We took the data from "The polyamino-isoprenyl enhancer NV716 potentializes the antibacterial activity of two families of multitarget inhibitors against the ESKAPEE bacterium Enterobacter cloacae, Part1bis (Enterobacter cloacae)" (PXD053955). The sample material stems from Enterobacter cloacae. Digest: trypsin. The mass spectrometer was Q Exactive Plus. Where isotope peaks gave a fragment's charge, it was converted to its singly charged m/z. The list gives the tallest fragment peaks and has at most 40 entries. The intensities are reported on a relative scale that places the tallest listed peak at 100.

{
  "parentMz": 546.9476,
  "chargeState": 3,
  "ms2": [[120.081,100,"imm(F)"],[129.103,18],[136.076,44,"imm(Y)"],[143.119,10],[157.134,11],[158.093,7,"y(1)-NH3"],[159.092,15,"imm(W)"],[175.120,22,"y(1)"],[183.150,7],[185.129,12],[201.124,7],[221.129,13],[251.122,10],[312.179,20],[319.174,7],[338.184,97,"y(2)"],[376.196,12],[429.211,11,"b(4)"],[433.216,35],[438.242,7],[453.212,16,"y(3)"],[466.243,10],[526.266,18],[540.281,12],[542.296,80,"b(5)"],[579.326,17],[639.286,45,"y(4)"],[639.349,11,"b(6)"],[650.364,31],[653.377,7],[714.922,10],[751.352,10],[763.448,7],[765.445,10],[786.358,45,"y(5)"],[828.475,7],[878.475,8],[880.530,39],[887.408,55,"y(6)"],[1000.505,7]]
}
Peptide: NKADIPLTFWDYR, 0.99
PTMs: none | Elemental formula: C77H111N19O21 | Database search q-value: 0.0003 | Neutral mass: 1637.821 Da